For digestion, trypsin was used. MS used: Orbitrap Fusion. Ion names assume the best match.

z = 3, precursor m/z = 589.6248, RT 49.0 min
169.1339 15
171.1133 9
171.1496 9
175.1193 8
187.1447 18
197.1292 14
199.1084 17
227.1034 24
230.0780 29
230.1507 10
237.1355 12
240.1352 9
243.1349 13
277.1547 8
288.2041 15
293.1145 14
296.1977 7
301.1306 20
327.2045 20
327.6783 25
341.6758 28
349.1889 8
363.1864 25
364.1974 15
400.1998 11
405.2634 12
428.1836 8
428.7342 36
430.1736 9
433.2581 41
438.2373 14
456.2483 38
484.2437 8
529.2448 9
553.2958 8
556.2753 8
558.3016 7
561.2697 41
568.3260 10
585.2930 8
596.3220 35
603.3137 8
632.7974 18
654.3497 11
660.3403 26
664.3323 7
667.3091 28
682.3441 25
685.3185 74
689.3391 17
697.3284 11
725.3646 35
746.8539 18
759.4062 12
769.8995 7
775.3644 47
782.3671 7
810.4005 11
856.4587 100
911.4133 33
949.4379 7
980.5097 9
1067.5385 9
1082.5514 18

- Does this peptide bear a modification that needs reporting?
  No modification to report.

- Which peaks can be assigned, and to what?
  561.2697	y4
660.3403	y5
759.4062	y6
856.4587	y7
428.7342	y7^2+
1082.5514	y9
230.0780	b3
428.1836	b5
556.2753	b6
685.3185	b7
782.3671	b8
911.4133	b9
243.1349	y2-H2O
667.3091	b7-H2O
296.1977	int PVV
327.2045	int PTK
400.1998	int VHY
430.1736	int HYE
433.2581	int PVVH
456.2483	int PTKE
484.2437	int KEPE
529.2448	int VHYE
596.3220	int PVVHY
682.3441	int PTKEPE
725.3646	int PVVHYE

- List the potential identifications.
  GGDPTKEPEPVVHYEI (confidence 0.99)

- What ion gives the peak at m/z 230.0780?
  Peak m/z 230.0780 -> b3: the first 3 residues (GGD), charge 1+.

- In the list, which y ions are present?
  y4, y5, y6, y7 and y9.

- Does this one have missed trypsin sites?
  It contains 1, located after K6.